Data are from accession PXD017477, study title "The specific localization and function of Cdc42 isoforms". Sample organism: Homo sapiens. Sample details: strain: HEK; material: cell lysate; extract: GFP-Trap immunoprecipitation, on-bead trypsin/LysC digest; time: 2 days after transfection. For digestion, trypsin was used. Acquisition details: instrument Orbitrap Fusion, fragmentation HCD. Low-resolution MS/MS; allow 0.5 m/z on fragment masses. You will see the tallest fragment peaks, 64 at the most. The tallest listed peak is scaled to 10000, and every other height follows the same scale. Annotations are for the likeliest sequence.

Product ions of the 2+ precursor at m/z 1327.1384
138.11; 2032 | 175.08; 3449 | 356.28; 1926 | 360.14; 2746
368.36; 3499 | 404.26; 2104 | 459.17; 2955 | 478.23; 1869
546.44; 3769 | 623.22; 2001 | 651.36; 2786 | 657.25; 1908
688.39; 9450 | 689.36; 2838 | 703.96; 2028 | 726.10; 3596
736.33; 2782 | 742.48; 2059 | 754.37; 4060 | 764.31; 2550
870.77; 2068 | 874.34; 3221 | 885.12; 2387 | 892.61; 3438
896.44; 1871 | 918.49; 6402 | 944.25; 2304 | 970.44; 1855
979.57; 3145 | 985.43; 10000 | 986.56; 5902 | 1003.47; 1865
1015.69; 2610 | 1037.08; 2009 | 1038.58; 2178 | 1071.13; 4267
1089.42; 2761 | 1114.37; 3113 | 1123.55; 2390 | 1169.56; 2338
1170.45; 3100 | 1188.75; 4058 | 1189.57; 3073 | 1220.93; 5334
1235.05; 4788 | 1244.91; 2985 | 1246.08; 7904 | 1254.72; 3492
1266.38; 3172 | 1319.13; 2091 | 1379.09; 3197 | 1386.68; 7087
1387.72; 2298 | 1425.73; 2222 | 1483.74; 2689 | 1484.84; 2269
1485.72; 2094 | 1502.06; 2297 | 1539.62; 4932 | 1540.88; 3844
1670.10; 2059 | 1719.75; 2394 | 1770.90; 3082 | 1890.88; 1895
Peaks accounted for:
175.08 → y1+
688.39 → y6+
985.43 → y9+
1114.37 → y10+
1386.68 → y13+
1235.05 → y22++
651.36 → b6+
764.31 → b7+
892.61 → b8+
1539.62 → b14+
1483.74 → y14-H2O+
742.48 → y14-H2O++
1003.47 → b9-H2O+
623.22 → a6+
736.33 → a7+
689.36 → y6+ isotope
986.56 → y9+ isotope
1387.72 → y13+ isotope
1484.84 → y14-H2O+ isotope
Best candidate: NASIQHLQEMDSGQEPTVGSQIQR - 90%
Modifications: none | Chemical formula: C108H177N35O41S | Monoisotopic mass: 2652.2562 Da | Error: +2.3 ppm | Share of listed intensity explained: 37% | Bonds covered: 9 of 23 | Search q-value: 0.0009 | From protein: tRNA (guanosine(18)-2'-O)-methyltransferase TARBP1 (TARBP1, Q13395) | Protein's organism: Homo sapiens | Neutral mass: 2652.262 Da